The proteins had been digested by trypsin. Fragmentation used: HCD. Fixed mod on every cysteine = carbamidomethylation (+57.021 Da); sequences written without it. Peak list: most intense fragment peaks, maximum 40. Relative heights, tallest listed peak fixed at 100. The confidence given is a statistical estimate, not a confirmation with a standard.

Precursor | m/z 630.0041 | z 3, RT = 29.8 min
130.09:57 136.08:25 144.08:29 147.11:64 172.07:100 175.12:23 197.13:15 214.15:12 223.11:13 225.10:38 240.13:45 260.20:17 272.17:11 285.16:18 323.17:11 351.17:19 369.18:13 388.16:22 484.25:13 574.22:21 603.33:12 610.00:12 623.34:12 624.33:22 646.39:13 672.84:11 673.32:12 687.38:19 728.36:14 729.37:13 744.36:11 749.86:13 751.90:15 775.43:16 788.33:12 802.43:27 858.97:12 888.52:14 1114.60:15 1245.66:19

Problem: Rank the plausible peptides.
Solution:
#1 (carb)-QLTEKMENDRVQLLK | almost certain

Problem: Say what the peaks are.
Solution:
172.07: b1
147.11: y1
130.09: y1-NH3
144.08: a1
802.43: y13++
624.33: precursor-NH3+++
1245.66: y10
687.38: y11++
285.16: b2
260.20: y2
751.90: y12++
749.86: b12-NH3++
369.18: b3-NH3
858.97: y14++
623.34: y10++

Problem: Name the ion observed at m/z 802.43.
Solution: m/z 802.43 is assigned as y13++, that is, the last 13 residues (TEKMENDRVQLLK), charge 2+.

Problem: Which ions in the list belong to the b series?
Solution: b1 and b2.